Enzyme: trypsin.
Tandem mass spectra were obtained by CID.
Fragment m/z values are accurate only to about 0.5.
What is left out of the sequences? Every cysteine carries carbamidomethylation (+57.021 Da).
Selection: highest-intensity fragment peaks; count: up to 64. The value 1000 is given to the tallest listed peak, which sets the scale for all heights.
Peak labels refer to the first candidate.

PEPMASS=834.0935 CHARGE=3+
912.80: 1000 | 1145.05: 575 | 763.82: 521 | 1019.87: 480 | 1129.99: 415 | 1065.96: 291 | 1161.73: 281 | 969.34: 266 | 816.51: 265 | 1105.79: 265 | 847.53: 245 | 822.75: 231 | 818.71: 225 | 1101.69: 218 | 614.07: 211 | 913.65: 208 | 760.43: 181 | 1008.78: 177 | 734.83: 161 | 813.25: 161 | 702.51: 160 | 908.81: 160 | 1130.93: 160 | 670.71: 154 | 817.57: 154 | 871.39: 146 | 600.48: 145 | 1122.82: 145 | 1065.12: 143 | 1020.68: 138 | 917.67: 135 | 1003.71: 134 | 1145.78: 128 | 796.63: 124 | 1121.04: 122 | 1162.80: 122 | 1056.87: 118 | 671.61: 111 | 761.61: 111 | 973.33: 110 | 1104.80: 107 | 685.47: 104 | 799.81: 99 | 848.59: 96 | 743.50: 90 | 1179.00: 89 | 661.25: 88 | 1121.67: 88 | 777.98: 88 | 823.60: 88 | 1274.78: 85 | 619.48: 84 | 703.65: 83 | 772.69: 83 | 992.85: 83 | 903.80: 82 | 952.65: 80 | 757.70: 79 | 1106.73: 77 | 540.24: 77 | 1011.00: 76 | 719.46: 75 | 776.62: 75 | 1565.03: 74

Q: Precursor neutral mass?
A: 2499.259 Da; that is (m/z − 1.00728) times 3.

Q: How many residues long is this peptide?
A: A total of 25 residues.

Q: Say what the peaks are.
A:
  760.43 y8
  847.53 y9 +S
  1003.71 y11 +GV
  1104.80 y12 +T
  1161.73 y13 +G
  1274.78 y14 +I
  908.81 y19²⁺
  973.33 y20²⁺ +E
  1008.78 y21²⁺ +A
  1065.12 y22²⁺ +L
  1129.99 y23²⁺ +E
  685.47 b6
  540.24 b10²⁺
  614.07 b11²⁺ +F
  670.71 b12²⁺ +I
  777.98 b15²⁺ +GTG
  871.39 b17²⁺ +VS
  992.85 b20²⁺ +GGE
  743.50 y8-NH3
  818.71 b16-H2O²⁺
  761.61 y8 13C
  848.59 y9 13C
  1162.80 y13 13C

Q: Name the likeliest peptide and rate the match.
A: NKELAESGIHFIGTGVSGGEEGALK, high, 99%

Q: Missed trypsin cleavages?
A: The enzyme failed to cut after K2, giving a count of 1.